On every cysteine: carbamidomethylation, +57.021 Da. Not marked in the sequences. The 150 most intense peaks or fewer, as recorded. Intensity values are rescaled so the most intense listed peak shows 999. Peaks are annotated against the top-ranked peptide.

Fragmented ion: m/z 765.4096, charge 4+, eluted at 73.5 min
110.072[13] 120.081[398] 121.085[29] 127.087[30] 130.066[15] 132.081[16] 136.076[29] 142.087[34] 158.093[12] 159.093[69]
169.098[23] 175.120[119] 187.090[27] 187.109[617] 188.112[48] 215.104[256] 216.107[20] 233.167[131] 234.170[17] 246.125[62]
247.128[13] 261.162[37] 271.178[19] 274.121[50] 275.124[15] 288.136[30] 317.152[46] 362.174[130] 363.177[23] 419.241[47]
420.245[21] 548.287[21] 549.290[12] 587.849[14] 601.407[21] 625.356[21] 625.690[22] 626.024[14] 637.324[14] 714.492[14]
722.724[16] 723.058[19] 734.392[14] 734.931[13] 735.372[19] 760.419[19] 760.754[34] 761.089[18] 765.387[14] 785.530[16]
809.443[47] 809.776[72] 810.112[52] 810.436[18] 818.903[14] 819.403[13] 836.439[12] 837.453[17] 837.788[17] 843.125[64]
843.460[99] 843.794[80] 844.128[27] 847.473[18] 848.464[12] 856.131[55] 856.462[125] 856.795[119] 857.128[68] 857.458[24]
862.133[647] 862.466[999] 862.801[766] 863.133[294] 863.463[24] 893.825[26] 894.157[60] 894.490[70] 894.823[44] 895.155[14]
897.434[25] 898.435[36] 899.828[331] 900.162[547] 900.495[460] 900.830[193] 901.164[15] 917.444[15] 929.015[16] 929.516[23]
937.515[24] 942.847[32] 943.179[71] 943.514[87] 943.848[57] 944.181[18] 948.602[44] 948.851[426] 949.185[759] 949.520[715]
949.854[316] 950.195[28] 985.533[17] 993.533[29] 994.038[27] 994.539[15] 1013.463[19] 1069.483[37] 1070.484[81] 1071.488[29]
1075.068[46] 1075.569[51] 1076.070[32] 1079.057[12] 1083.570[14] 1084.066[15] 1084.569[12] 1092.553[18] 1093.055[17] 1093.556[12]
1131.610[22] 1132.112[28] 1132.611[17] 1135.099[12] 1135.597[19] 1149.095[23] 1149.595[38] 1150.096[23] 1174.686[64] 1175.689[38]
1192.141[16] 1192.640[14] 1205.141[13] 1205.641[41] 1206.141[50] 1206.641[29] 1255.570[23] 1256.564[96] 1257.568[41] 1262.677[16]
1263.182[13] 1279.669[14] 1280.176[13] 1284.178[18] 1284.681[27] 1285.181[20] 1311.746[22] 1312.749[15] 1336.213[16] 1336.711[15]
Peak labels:
  175.12 y1
  601.41 y5
  714.49 y6
  785.53 y7
  948.60 y8
  1174.69 y10
  587.85 y10++
  1311.75 y11
  625.36 y15+++
  722.72 y17+++
  760.42 y18+++
  809.44 y19+++
  843.13 y20+++
  862.13 y21+++
  899.83 y22+++
  948.85 y23+++
  215.10 b2
  362.17 b3
  158.09 y1-NH3
  271.18 y2-NH3
  929.02 y15-NH3++
  993.53 y16-NH3++
  1075.07 y17-NH3++
  1131.61 y18-NH3++
  1205.14 y19-NH3++
  1284.18 y21-NH3++
  187.11 a2
  233.17 internal-FL-CO
  261.16 internal-FL
  110.07 H immonium
  120.08 F immonium
  136.08 Y immonium
  121.09 F immonium isotope
  188.11 a2 isotope
  216.11 b2 isotope
  234.17 internal-FL-CO isotope
  363.18 b3 isotope
  625.69 y15+++ isotope
  626.02 y15+++ 2nd isotope
  723.06 y17+++ isotope
  760.75 y18+++ isotope
  761.09 y18+++ 2nd isotope
  809.78 y19+++ isotope
  810.11 y19+++ 2nd isotope
  843.46 y20+++ isotope
  843.79 y20+++ 2nd isotope
  844.13 y20+++ 3rd isotope
  862.47 y21+++ isotope
  862.80 y21+++ 2nd isotope
  863.13 y21+++ 3rd isotope
  900.16 y22+++ isotope
  900.50 y22+++ 2nd isotope
  900.83 y22+++ 3rd isotope
  929.52 y15-NH3++ isotope
  949.19 y23+++ isotope
  949.52 y23+++ 2nd isotope
  949.85 y23+++ 3rd isotope
  994.04 y16-NH3++ isotope
  994.54 y16-NH3++ 2nd isotope
  1075.57 y17-NH3++ isotope
  1076.07 y17-NH3++ 2nd isotope
  1132.11 y18-NH3++ isotope
  1132.61 y18-NH3++ 2nd isotope
  1175.69 y10 isotope
  1284.68 y21-NH3++ isotope
  1285.18 y21-NH3++ 2nd isotope
  1312.75 y11 isotope
Candidates:
1. DVFLGTFLYEYSRRHPEYAISLLLR (0.99)
Modified residues: none; Theoretical neutral mass: 3057.6076 Da; Precursor mass error: +0.5 ppm; Explained intensity: 79%; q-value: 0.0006; From protein: Albumin (ALB, A0A6J2DJK1)
Another precursor seems to contribute: SWWGDYWEPFR (2+), giving b2 274.12, y3 419.24, y4 548.29, y6 897.43, y8 1069.48

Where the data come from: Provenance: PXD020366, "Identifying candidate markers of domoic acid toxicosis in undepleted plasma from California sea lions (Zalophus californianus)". The sample was sourced from Zalophus californianus. Experimental condition: material: plasma, undepleted. Protein digestion was performed with trypsin. Tandem mass spectra were obtained on Orbitrap Fusion Lumos.